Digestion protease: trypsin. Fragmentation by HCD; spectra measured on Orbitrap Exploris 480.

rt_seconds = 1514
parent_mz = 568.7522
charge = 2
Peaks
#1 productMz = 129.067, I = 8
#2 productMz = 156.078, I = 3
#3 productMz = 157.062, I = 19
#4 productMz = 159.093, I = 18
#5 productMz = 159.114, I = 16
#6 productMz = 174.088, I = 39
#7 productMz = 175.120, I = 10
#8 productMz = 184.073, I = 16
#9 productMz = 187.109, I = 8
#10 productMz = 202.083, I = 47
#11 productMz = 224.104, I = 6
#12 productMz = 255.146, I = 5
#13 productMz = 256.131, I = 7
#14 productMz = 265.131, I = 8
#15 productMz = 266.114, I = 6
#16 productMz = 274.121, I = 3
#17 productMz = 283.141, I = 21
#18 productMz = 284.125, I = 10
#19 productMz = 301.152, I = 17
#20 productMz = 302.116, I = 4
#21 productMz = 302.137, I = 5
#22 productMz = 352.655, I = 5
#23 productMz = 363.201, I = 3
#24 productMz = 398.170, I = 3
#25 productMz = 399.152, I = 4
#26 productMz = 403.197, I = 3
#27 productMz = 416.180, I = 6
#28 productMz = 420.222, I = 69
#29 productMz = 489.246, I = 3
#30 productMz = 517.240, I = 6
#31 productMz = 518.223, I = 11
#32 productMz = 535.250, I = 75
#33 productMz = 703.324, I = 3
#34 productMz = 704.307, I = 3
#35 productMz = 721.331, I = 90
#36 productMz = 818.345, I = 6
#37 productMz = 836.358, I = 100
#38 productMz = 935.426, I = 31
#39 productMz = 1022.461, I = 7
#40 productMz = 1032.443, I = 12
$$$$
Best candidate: NSVDWN[Deamidated]GSTR
Probability correct: 0.99
Modifications: deamidation on N6 | Elemental formula: C46H69N15O19 | Calculated mass: 1135.4894 Da | Explained intensity: 89% | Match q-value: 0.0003 | Observed mass: 1135.490 Da | Order taken from the database: S8-T9
Fragment ions: 159.09 (immonium W) | 159.11 (int(SV-28)) | 174.09 (a2) | 175.12 (y1) | 184.07 (b2-18) | 187.11 (int(SV)) | 202.08 (b2) | 274.12 (int(DW-28)) | 283.14 (b3-18) | 284.13 (b3-17) | 301.15 (b3) | 302.12 (int(DW)) | 302.14 (int(SVD)) | 352.66 (y6-17(2+)) | 363.20 (y3) | 398.17 (b4-18) | 399.15 (b4-17) | 403.20 (y4-17) | 416.18 (b4) | 420.22 (y4) | 517.24 (y5-18) | 518.22 (y5-17) | 535.25 (y5) | 703.32 (y6-18) | 704.31 (y6-17) | 721.33 (y6) | 818.35 (y7-18) | 836.36 (y7) | 935.43 (y8) | 1022.46 (y9)